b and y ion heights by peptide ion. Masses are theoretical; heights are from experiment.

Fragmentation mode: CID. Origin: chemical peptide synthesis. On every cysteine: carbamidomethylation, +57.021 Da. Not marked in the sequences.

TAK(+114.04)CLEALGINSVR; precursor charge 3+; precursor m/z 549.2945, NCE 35
173.0921[20] (b2)
175.1190[30] (y1)
274.1874[60] (y2)
288.1339[40] (b4++)
294.6768[50] (y5++)
323.1876[40] (y6++)
344.6760[20] (b5++)
361.2194[100] (y3)
379.7296[160] (y7++)
409.1973[70] (b6++)
415.2299[120] (b3)
444.7158[140] (b7++)
475.2623[390] (y4)
479.7694[30] (y9++)
501.2579[839] (b8++)
529.7686[310] (b9++)
575.2606[20] (b4)
586.3106[280] (b10++)
588.3464[260] (y5)
643.3321[70] (b11++)
645.3679[999] (y6)
686.8481[80] (b12++)
688.3447[80] (b5)
736.3823[50] (b13++)
737.3958[190] (y12++)
758.4519[140] (y7)
817.3873[80] (b6)
829.4890[60] (y8)
888.4244[100] (b7)
1001.5084[30] (b8)
1058.5299[50] (b9)

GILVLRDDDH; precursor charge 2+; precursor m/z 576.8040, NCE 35
171.1128[30] (b2)
271.1037[330] (y2)
284.1969[190] (b3)
383.2653[90] (b4)
384.2423[20] (b7++)
385.6750[10] (y6++)
386.1306[120] (y3)
435.2092[190] (y7++)
441.7558[20] (b8++)
491.7513[999] (y8++)
496.3493[60] (b5)
499.2693[20] (b9++)
501.1576[100] (y4)
548.2933[110] (y9++)
652.4504[90] (b6)
657.2587[200] (y5)
767.4774[230] (b7)
770.3428[490] (y6)
869.4112[320] (y7)
882.5043[809] (b8)
982.4952[190] (y8)
997.5313[789] (b9)

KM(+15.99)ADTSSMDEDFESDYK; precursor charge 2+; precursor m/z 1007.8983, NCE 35
310.1761[454] (y2)
462.2017[272] (b4)
512.2351[545] (y4)
641.2777[272] (y5)
788.3461[999] (y6)
868.3539[182] (b8)
903.3730[454] (y7)
934.8455[363] (b16++)
943.8508[726] (y16++)
983.3809[636] (b9)
1032.4156[908] (y8)
1112.4235[182] (b10)
1147.4426[545] (y9)
1227.4504[726] (b11)
1278.4830[545] (y10)
1365.5151[636] (y11)
1452.5471[454] (y12)
1503.5614[363] (b13)
1553.5948[908] (y13)
1668.6217[272] (y14)
1705.6204[999] (b15)
1739.6588[363] (y15)
1868.6837[182] (b16)
1886.6942[182] (y16)

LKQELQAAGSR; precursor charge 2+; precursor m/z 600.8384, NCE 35
242.1863[190] (b2)
262.1510[20] (y2)
319.1725[130] (y3)
370.2449[150] (b3)
390.2096[130] (y4)
461.2467[250] (y5)
480.2489[40] (y9++)
499.2875[60] (b4)
544.2964[310] (y10++)
589.3052[300] (y6)
612.3715[50] (b5)
702.3893[280] (y7)
740.4301[80] (b6)
811.4672[60] (b7)
831.4319[450] (y8)
882.5043[90] (b8)
939.5258[10] (b9)
959.4905[999] (y9)
1026.5579[20] (b10)

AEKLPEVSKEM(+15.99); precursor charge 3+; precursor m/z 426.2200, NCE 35
165.0946[60] (b3++)
166.0532[20] (y1)
201.0870[170] (b2)
255.6151[60] (y4++)
270.1630[50] (b5++)
295.0958[40] (y2)
305.1493[310] (y5++)
329.1819[30] (b3)
334.6843[460] (b6++)
369.6706[40] (y6++)
384.2185[450] (b7++)
418.1969[190] (y7++)
442.2660[100] (b4)
474.7390[40] (y8++)
491.7820[20] (b9++)
510.2228[999] (y4)
538.7864[579] (y9++)
539.3188[589] (b5)
556.3033[70] (b10++)
603.3077[200] (y10++)
609.2913[400] (y5)
668.3614[360] (b6)
738.3339[30] (y6)
767.4298[20] (b7)
835.3866[20] (y7)

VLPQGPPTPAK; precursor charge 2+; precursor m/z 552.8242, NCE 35
213.1598[20] (b2)
315.2027[10] (y3)
438.2711[30] (b4)
446.7480[999] (y9++)
495.2926[20] (b5)
503.2900[10] (y10++)
610.3559[30] (y6)
667.3774[30] (y7)
790.4457[10] (b8)
892.4887[100] (y9)

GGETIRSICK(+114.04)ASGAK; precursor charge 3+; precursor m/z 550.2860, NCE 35
217.1239[10] (y5++)
244.0928[60] (b3)
275.1714[60] (y3)
338.1928[40] (y6++)
345.1405[70] (b4)
362.2034[110] (y4)
407.7245[80] (b8++)
418.2082[180] (y7++)
433.2405[200] (y5)
458.2245[80] (b5)
474.7502[100] (y8++)
487.7398[240] (b9++)
518.2662[80] (y9++)
596.3168[529] (y10++)
608.8088[70] (b10++)
614.3256[110] (b6)
644.3273[90] (b11++)
652.8588[460] (y11++)
675.3784[260] (y6)
687.8433[110] (b12++)
701.3577[60] (b7)
703.3826[999] (y12++)
716.3541[30] (b13++)
751.8726[130] (b14++)
767.9039[400] (y13++)
796.4147[40] (y14++)
814.4418[140] (b8)
835.4091[250] (y7)
948.4931[10] (y8)
974.4724[40] (b9)
1035.5251[10] (y9)

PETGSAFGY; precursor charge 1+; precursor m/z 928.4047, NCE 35
328.1503[158] (b3)
385.1718[92] (b4)
386.1711[158] (y3)
457.2082[39] (y4)
472.2038[276] (b5)
543.2409[473] (b6)
544.2402[39] (y5)
601.2617[158] (y6)
690.3093[999] (b7)
702.3093[736] (y7)
747.3308[329] (b8)
831.3519[79] (y8)

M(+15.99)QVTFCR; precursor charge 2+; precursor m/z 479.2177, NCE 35
175.1190[70] (y1)
276.1013[420] (b2)
292.1365[10] (y4++)
335.1496[110] (y2)
341.6707[20] (y5++)
375.1697[529] (b3)
405.7000[10] (y6++)
583.2657[999] (y4)
623.2858[20] (b5)
682.3341[829] (y5)
783.3164[40] (b6)
810.3927[70] (y6)